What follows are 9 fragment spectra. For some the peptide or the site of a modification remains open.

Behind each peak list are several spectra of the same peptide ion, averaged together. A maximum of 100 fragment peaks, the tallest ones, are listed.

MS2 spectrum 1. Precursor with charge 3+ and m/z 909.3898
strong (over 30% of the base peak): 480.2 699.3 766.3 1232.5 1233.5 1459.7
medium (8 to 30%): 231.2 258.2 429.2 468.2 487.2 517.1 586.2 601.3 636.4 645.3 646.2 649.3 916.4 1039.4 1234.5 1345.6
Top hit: ESETSFDN(+0.98)QEVNITESSEVNDSHK
Assignment confidence: 0.20
Also possible: ESETSFDNQ(+0.98)EVNITESSEVNDSHK [0.20]; ESETSFDNQEVNITESSEVN(+0.98)DSHK [0.15]
Annotated peaks (top candidate):
m/z 1232.5: y11
m/z 1233.5: y11 13C
m/z 699.3: y6
m/z 1459.7: y13
m/z 429.2: b4-H2O
m/z 487.2: y13^3
m/z 1345.6: y12
m/z 1039.4: b9
m/z 468.2: y4-H2O

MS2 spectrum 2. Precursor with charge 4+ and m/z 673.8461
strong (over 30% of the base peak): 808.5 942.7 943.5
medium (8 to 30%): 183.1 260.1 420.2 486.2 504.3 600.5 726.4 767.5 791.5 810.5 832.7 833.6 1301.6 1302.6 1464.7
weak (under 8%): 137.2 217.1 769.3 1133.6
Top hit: C(+57.02)VKPPIIYGDVSRPN(+0.98)PMTVFWSK
Assignment confidence: 0.90
Mods: carbamidomethylation on C1 and deamidation on N15
Annotated peaks:
m/z 942.7: y16^2
m/z 808.5: b7
m/z 832.7: y14^2
m/z 420.2: y3
m/z 767.5: y6
m/z 791.5: b7-NH3
m/z 260.1: b2
m/z 1301.6: a12
m/z 486.2: b8^2
m/z 769.3: y20^3
m/z 217.1: y2-NH3

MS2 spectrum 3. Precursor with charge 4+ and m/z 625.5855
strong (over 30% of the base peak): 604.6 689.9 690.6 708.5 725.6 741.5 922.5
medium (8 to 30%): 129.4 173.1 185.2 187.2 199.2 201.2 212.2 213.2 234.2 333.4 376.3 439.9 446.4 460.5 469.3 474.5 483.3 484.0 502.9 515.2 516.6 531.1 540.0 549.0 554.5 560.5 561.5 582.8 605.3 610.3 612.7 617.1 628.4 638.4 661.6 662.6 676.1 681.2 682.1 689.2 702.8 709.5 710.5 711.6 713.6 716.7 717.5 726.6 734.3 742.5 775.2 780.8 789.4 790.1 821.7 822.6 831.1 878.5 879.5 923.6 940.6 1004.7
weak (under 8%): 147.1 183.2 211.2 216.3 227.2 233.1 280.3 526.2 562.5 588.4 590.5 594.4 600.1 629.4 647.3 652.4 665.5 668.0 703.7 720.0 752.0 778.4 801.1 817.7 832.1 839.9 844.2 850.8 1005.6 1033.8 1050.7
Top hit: AREASILHSIENGAQTLFDIVSK
Assignment confidence: 0.99
Mods: none
Annotated peaks:
m/z 689.9: b13^2
m/z 708.5: y6
m/z 725.6: b14^2
m/z 604.6: b11^2
m/z 741.5: b7
m/z 922.5: y8
m/z 234.2: y2
m/z 483.3: b9^2
m/z 709.5: y6 13C
m/z 661.6: b12^2
m/z 821.7: y7
m/z 439.9: b8^2
m/z 561.5: y5 or y10^2
m/z 628.4: b6
m/z 878.5: b8
m/z 711.6: y13^2
m/z 822.6: y7 13C
m/z 540.0: b10^2
m/z 333.4: y3
m/z 742.5: b7 13C
m/z 446.4: y4
m/z 923.6: y8 13C
m/z 789.4: b15^2
m/z 879.5: b8 13C
m/z 629.4: b6 13C
m/z 147.1: y1
m/z 1050.7: y9
m/z 216.3: y2-H2O
m/z 211.2: b2-NH3
m/z 652.4: b12-H2O^2

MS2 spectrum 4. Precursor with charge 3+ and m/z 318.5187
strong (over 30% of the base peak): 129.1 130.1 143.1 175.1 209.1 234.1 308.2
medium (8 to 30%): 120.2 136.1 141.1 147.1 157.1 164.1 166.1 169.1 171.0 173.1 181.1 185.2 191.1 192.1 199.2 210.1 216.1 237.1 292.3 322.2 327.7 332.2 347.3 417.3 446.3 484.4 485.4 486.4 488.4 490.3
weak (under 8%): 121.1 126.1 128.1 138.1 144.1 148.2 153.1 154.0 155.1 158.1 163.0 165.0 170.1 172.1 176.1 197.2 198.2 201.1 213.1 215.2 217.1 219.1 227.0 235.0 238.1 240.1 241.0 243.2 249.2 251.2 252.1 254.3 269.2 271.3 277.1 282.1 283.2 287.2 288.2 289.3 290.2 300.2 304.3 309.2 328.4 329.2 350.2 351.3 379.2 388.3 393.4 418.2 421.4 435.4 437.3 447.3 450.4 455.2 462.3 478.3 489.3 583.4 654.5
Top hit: EGIAHVLSK
Assignment confidence: 0.99
Mods: none
Annotated peaks:
m/z 129.1: y1-H2O
m/z 234.1: y2
m/z 147.1: y1
m/z 292.3: y5^2
m/z 446.3: y4
m/z 169.1: b2-H2O
m/z 347.3: y3
m/z 216.1: y2-H2O
m/z 327.7: y6^2
m/z 490.3: b5-H2O
m/z 447.3: y4 13C
m/z 654.5: y6
m/z 583.4: y5
m/z 300.2: b3

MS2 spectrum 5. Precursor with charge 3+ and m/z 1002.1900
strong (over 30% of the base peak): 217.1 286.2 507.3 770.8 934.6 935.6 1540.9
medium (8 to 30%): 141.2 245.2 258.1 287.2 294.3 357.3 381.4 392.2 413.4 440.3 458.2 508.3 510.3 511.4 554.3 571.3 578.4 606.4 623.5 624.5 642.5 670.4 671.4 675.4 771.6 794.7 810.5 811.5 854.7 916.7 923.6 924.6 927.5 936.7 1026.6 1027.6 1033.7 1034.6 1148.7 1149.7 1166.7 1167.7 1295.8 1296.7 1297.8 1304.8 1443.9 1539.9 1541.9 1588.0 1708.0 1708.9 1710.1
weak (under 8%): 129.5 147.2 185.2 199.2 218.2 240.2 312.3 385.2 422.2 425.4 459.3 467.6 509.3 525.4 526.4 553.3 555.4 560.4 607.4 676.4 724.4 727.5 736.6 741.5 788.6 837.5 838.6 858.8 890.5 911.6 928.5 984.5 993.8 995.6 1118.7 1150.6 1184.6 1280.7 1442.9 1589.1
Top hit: DGLAPASSDLVGTLPAPFFDVPTLIESFK
Assignment confidence: 0.99
Mods: none
Annotated peaks:
m/z 934.6: y8
m/z 935.6: y8 13C
m/z 286.2: b3
m/z 507.3: b6-H2O
m/z 770.8: y13^2
m/z 1033.7: y9
m/z 1296.7: y11 13C
m/z 1295.8: y11
m/z 1148.7: y10
m/z 1034.6: y9 13C
m/z 1539.9: y13
m/z 1149.7: y10 13C
m/z 510.3: y4
m/z 606.4: y5-NH3
m/z 623.5: y5
m/z 357.3: b4
m/z 854.7: y15^2
m/z 1708.0: y15
m/z 381.4: y3
m/z 1026.6: b11
m/z 258.1: a3
m/z 294.3: y2
m/z 1166.7: b13-H2O
m/z 927.5: b10
m/z 312.3: y5^2
m/z 607.4: y5-NH3 13C
m/z 525.4: b6
m/z 837.5: y7
m/z 724.4: b16-H2O^2
m/z 1184.6: b13
m/z 1442.9: y12
m/z 147.2: y1

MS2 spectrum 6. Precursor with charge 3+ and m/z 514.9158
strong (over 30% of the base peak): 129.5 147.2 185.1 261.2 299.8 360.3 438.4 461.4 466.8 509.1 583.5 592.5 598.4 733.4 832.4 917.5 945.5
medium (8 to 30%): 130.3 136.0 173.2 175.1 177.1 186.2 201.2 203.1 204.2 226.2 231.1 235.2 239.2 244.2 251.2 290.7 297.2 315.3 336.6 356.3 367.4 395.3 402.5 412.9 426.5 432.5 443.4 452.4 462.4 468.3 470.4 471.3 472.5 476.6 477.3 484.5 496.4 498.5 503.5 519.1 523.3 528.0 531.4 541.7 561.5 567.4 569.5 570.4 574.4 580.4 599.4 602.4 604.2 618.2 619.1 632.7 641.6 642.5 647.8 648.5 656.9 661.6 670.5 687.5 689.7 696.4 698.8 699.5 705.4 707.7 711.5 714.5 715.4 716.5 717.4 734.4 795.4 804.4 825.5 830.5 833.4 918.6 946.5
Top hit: DDGC(+57.02)REVLHTVGGK
Assignment confidence: 0.99
Mods: carbamidomethylation on C4
Annotated peaks:
m/z 945.5: b8
m/z 461.4: y5
m/z 832.4: b7
m/z 261.2: y3
m/z 509.1: precursor-H2O^3
m/z 598.4: y6
m/z 733.4: b6
m/z 299.8: y6^2
m/z 147.2: y1
m/z 583.5: b10-H2O^2
m/z 360.3: y4
m/z 592.5: b10^2
m/z 438.4: y12^3
m/z 946.5: b8 13C
m/z 244.2: y3-NH3
m/z 580.4: y6-H2O
m/z 203.1: a2
m/z 470.4: y9^2
m/z 204.2: y2
m/z 670.5: b12^2
m/z 231.1: b2
m/z 711.5: y7
m/z 833.4: b7 13C
m/z 604.2: b5
m/z 356.3: y7^2
m/z 462.4: y5 13C
m/z 599.4: y6 13C
m/z 367.4: b6^2
m/z 734.4: b6 13C
m/z 714.5: y13^2
m/z 443.4: y5-H2O

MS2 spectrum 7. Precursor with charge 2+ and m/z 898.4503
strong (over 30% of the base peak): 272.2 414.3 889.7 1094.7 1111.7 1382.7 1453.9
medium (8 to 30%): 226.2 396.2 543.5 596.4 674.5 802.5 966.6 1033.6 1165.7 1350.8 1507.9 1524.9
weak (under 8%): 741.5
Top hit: EAAAAEAAPRPSDLGQNK
Assignment confidence: 0.90
Mods: none
Annotated peaks:
m/z 1111.7: y10
m/z 889.7: precursor-H2O^2
m/z 272.2: b3
m/z 1382.7: y13
m/z 1453.9: y14
m/z 414.3: b5
m/z 1094.7: y10-NH3 or a12
m/z 543.5: b6
m/z 396.2: b5-H2O
m/z 1507.9: y15-NH3 or a16
m/z 1524.9: y15
m/z 596.4: b7-H2O
m/z 1165.7: y11-NH3
m/z 1350.8: b14
m/z 674.5: y6

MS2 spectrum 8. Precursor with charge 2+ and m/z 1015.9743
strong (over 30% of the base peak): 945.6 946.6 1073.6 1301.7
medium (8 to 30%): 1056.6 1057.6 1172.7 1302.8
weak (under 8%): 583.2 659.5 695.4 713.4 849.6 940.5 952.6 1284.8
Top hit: DSNGENIEVQPEPINYGR
Assignment confidence: 0.60
Annotated peaks:
m/z 945.6: y8
m/z 1073.6: y9
m/z 1301.7: y11
m/z 946.6: y8 13C
m/z 1172.7: y10
m/z 1302.8: y11 13C
m/z 1056.6: y9-NH3
m/z 1057.6: y9-NH3 13C
m/z 713.4: b7-NH3
m/z 940.5: b9-H2O

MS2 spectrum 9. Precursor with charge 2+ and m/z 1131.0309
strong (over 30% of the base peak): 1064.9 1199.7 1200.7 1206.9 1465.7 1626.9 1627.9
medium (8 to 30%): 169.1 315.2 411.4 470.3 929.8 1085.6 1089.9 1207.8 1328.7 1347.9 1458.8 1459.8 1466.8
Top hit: EIMNM(+15.99)PAMQNLMNNPDLIR
Assignment confidence: 0.50
Also possible: EIM(+15.99)NMPAMQNLMNNPDLIR [0.10]
Annotated peaks (top candidate):
m/z 1626.9: y14
m/z 1627.9: y14 13C
m/z 1199.7: y10
m/z 1200.7: y10 13C
m/z 1458.8: y12
m/z 1085.6: y9
m/z 470.3: b4-H2O
m/z 1459.8: y12 13C

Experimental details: Derived from Zea mays. Precursor fragmentation: HCD. The fragment scans are low resolution (about ±0.5 m/z).